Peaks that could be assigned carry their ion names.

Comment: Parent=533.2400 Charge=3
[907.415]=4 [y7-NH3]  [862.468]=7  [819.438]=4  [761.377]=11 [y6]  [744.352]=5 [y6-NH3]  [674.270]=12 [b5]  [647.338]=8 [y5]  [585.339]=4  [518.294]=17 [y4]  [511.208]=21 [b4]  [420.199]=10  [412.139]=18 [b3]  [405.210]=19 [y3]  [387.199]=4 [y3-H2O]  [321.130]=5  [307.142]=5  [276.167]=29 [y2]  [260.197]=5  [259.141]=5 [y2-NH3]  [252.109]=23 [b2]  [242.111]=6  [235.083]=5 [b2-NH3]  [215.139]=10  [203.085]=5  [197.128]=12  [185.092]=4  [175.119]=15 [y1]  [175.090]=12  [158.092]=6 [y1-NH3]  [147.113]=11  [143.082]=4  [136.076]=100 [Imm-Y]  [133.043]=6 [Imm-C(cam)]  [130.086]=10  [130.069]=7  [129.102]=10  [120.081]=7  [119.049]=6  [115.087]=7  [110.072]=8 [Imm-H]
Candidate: NHC(+57.02)VYYNELETR
Probability correct: 99%
Theoretical neutral mass: 1596.6991 Da | Mass error: -0.6 ppm | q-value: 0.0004 | Order taken from the database: N1-H2

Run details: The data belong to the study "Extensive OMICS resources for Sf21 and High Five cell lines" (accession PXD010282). Organisms in this study: Spodoptera frugiperda and Trichoplusia ni. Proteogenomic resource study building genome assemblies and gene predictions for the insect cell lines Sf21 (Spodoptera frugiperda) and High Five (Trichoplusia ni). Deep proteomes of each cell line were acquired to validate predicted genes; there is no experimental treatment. Conditions of this sample: strain: Sf21; material: cells; extract: tryptic peptides, high pH reversed-phase prefractionated; method: MaxQuant Andromeda peak list, HCD FTMS. The peptides result from digestion with trypsin. Charge deconvolution was applied to those fragments whose charge was readable.